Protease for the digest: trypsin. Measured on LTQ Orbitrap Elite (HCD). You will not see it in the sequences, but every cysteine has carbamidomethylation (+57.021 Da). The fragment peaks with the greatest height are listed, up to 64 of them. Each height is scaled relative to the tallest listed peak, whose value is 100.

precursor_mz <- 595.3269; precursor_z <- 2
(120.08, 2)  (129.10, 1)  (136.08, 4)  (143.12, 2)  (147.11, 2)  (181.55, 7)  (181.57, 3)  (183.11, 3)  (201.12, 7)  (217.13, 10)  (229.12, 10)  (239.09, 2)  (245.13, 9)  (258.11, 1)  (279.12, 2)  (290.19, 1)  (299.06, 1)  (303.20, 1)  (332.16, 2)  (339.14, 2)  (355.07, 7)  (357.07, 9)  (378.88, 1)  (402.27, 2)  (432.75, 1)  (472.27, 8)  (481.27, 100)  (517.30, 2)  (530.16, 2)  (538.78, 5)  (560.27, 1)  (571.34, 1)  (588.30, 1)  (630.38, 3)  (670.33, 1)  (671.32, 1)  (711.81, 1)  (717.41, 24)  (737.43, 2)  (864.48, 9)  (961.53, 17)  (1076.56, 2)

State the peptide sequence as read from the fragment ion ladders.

For the precursor at m/z 595.3269 in charge state 2+, the neutral mass is 1188.639 Da.

In the y series, reading runs from the C-terminus and begins at water plus a proton (19.018):
y1 147.11: +128.09 = K
y(n) 402.27: +255.16 = a gap that may be R + V (this step gives no order)
y(n) 517.30: +115.03 = D
y(n) 630.38: +113.08 = L/I
y(n) 717.41: +87.03 = S
y(n) 864.48: +147.07 = F
y(n) 961.53: +97.05 = P
y(n) 1076.56: +115.03 = D
What is left from the last y ion to MH+: 113.09 = L/I

b series read N-terminus first; origin at a proton (1.007):
b2 229.12: +228.11 = a gap that may be D + L/I, or E + V, or M + P (this step gives no order)
b(n) 560.27: +331.15 = an unassigned stretch

These steps get as far as LDPFSLD<gap 255.16>K, leaving the gaps open. Mass does not tell L from I, so L stands for either.

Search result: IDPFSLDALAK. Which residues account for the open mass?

ALA weighs 255.158, for the gap of 255.16.
Calculated mass 1188.639 Da; observed 1188.639 Da.

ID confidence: very strong, 99%
Marked peaks: 481.27 [y9++]; 717.41 [y7]; 961.53 [y9]; 217.13 [int(PF-CO)]; 229.12 [b2]; 245.13 [int(PF)]; 864.48 [y8]; 472.27 [y9-H2O++]; 201.12 [a2]; 538.78 [y10++]; 630.38 [y6]; 120.08 [immonium F]; 402.27 [y4]; 1076.56 [y10]; 147.11 [y1]; 517.30 [y5]; 332.16 [int(PFS)]; 560.27 [b5]; 129.10 [y1-H2O]; 432.75 [y8++]